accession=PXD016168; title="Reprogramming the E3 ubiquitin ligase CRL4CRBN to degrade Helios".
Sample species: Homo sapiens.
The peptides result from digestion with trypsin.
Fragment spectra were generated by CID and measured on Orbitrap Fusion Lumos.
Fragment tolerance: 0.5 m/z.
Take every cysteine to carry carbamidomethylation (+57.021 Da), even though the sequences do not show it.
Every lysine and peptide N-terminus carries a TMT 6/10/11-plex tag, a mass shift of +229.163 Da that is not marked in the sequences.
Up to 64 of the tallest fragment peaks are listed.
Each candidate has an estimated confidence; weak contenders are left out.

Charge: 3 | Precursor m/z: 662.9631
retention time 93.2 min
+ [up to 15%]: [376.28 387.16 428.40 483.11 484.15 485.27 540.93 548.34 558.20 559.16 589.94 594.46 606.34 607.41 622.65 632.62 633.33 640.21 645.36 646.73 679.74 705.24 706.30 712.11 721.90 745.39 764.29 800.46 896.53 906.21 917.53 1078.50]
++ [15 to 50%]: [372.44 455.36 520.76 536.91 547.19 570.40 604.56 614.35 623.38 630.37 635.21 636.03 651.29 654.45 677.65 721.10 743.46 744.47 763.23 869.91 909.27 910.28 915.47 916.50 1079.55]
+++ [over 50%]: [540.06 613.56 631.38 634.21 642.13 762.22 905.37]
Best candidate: VVMALGDYM[Oxidation]GASCHAC - 0.99
Mods: oxidation on M9 | Formula: C79[13C]4H132N21[15N]O26S4 | Intensity explained: 60% | Bonds covered: 12 of 15 | Organism: Homo sapiens | Residues the ladder does not order: V1-V2, M3-A4, H14-A15
Assigned peaks: 387.16 [y3] | 428.40 [b2] | 455.36 [y8++] | 536.91 [y9++] | 540.06 [b8++] | 547.19 [y4] | 548.34 [y4 iso1] | 594.46 [y10++] | 613.56 [b9++] | 622.65 [y11++] | 630.37 [b4] | 634.21 [y5] | 635.21 [y5 iso1] | 642.13 [b10++] | 677.65 [b11++] | 679.74 [y12++] | 705.24 [y6] | 721.10 [b12++] | 743.46 [b5] | 762.22 [y7] | 763.23 [y7 iso1] | 800.46 [b6] | 905.37 [b15++] | 909.27 [y8] | 915.47 [b7] | 1078.50 [b8]